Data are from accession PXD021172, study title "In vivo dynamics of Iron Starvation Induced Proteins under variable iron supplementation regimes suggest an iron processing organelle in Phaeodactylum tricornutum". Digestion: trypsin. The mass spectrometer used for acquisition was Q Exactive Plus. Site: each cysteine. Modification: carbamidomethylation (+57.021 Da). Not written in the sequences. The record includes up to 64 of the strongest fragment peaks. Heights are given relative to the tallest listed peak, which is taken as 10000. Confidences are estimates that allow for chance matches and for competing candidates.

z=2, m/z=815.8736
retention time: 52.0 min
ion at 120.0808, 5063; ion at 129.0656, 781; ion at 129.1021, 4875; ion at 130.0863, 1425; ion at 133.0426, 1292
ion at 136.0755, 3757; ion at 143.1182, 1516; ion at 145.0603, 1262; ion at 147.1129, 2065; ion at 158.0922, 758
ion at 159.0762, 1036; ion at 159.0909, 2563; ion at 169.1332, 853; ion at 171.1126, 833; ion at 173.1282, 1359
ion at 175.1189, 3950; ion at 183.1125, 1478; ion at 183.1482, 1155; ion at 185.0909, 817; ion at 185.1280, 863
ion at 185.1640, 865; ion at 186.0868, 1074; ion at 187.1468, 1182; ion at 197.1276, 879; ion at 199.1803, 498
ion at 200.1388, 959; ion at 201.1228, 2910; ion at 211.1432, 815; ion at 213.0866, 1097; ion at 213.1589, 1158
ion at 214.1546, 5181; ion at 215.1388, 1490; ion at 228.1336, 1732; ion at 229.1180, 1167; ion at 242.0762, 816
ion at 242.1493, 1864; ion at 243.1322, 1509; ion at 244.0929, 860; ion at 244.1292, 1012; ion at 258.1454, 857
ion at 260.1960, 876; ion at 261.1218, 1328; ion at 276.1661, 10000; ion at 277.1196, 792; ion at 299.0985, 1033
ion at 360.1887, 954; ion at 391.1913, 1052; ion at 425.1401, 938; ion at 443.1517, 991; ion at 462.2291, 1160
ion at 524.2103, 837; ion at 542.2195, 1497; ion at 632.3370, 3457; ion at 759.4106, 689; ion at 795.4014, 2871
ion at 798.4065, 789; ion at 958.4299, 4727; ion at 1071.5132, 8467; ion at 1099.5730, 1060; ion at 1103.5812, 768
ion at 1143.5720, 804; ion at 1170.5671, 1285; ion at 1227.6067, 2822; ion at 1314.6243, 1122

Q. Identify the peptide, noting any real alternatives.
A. DGSGSGVLM[+31.9898]YGLADTR
Chance of being right: 90%

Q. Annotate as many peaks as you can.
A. 136.0755 is imm Y | 143.1182 is internal GL-CO | 145.0603 is a2 | 158.0922 is y1-NH3 | 171.1126 is internal GL | 175.1189 is y1 | 185.1280 is internal LA | 185.1640 is internal VL-CO | 213.1589 is internal VL | 242.0762 is b3-H2O | 242.1493 is internal GLA | 244.1292 is internal SGV | 276.1661 is y2 | 277.1196 is internal LM[+31.9898] | 299.0985 is b4-H2O | 391.1913 is y3 | 443.1517 is b6-H2O | 462.2291 is y4 | 542.2195 is b7-H2O | 632.3370 is y6 | 795.4014 is y7 | 958.4299 is y8 | 1071.5132 is y9 | 1170.5671 is y10 | 1227.6067 is y11 | 1314.6243 is y12

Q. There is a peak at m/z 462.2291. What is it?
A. The peak at m/z 462.2291 is y4: the last 4 residues (ADTR), charge 1+.

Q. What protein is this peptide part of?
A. Iron starvation induced protein (ISIP2A, B7FYL2), residues 311 to 326.